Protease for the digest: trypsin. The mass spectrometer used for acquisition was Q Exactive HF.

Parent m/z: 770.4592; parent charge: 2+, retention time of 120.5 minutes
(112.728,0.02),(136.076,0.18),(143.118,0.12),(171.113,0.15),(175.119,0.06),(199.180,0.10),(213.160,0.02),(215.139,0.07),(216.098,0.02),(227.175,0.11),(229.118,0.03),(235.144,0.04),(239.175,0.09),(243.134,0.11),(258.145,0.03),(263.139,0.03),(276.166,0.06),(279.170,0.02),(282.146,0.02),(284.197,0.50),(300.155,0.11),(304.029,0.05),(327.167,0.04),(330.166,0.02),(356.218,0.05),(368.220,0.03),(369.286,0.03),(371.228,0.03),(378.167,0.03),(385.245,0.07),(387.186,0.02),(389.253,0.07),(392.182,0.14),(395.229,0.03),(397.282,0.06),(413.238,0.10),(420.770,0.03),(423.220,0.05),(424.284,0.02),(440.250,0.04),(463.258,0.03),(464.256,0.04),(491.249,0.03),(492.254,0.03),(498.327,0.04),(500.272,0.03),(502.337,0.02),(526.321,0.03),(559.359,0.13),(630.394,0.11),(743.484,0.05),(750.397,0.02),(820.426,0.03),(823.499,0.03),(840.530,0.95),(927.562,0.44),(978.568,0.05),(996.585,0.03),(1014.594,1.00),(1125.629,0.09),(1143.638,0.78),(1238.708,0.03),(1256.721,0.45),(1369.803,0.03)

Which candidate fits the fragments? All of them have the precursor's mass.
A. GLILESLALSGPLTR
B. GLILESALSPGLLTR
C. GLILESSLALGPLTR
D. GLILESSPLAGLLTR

Answer: D
Matched b and y ion counts: 12 for A, 14 for B, 14 for C and 18 for D.

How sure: 0.99
Fragment assignments: a2 at 143.118 | b2 at 171.113 | y1 at 175.119 | LI-CO internal at 199.180 | LT internal at 215.139 | LI internal at 227.175 | LE internal at 243.134 | y2 at 276.166 | b3 at 284.197 | LES internal at 330.166 | ILE internal at 356.218 | a4 at 369.286 | GLLT internal at 385.245 | y3 at 389.253 | b4 at 397.282 | y8^2 at 420.770 | a5 at 498.327 | y4 at 502.337 | b5 at 526.321 | y5 at 559.359 | y6 at 630.394 | y7 at 743.484 | y8-NH3 at 823.499 | y8 at 840.530 | y9 at 927.562 | y10-H2O at 996.585 | y10 at 1014.594 | y11-H2O at 1125.629 | y11 at 1143.638 | y12-H2O at 1238.708 | y12 at 1256.721 | y13 at 1369.803